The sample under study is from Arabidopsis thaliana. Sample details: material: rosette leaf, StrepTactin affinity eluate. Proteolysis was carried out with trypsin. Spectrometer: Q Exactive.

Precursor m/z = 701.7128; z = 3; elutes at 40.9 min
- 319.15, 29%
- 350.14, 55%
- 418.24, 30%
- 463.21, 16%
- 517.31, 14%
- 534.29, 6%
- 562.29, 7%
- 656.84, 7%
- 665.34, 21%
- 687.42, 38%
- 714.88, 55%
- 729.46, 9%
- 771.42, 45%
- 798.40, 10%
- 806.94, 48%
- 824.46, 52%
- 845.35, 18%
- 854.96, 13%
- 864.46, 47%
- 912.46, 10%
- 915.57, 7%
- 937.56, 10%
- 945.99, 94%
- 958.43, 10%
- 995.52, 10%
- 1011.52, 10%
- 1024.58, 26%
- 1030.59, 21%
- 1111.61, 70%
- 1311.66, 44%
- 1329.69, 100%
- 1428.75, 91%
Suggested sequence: LVYDALVW[Dioxidation]SSLHGLVVGDK
Estimated confidence: probable
Chemical formula: C97H151N23O29
Calculated mass: 2102.1048 Da
Error: +5.6 ppm
Intensity explained: 77%
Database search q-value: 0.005
Measured neutral mass: 2102.117 Da
Peak identities:
* 350.14 = int(YDA)
* 534.29 = a5
* 562.29 = b5
* 656.84 = y12-NH3 2+
* 665.34 = y12 2+
* 714.88 = y13 2+
* 771.42 = y14 2+
* 806.94 = y15 2+
* 824.46 = y8
* 864.46 = y16 2+
* 937.56 = y9
* 945.99 = y17 2+
* 995.52 = y18 2+
* 1024.58 = y10
* 1111.61 = y11
* 1311.66 = y12-H2O
* 1329.69 = y12
* 1428.75 = y13